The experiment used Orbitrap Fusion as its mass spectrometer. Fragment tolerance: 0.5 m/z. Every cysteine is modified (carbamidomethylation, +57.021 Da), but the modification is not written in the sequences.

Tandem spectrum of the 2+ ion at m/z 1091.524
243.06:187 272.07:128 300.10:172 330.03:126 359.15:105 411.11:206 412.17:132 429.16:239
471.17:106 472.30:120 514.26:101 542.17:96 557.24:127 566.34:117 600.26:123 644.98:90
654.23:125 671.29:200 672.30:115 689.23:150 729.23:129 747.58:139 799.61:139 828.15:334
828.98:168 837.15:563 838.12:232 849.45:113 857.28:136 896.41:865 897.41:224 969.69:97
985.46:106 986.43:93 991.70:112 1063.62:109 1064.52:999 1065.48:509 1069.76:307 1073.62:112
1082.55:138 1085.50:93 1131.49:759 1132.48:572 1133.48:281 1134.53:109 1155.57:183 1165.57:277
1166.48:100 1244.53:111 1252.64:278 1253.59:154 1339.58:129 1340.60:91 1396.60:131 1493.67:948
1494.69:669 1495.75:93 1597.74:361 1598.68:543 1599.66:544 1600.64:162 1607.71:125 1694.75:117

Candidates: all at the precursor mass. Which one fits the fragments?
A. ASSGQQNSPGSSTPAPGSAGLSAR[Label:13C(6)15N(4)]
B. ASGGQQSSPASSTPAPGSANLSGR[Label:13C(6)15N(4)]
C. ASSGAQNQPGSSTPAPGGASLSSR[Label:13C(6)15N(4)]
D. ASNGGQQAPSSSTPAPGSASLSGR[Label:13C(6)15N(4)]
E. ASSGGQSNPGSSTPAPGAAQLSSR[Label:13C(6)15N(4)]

The answer is ASSGGQSNPGSSTPAPGAAQLSSR[Label:13C(6)15N(4)], option E.

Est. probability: 0.99
Matched peaks:
1064.52	y11
1493.67	y16
896.41	y9
1494.69	y16 M+1
1065.48	y11 M+1
1252.64	y13
1165.57	y12
897.41	y9 M+1
671.29	y6
1253.59	y13 M+1
689.23	b8
747.58	y16^2
1082.55	precursor-H2O^2
1396.60	y15
1339.58	y14
272.07	y2
557.24	b7-H2O
1607.71	y17
654.23	y6-NH3
600.26	y5
472.30	y4
1694.75	y18
471.17	b6-NH3
359.15	y3
1166.48	y12 M+1
1340.60	y14 M+1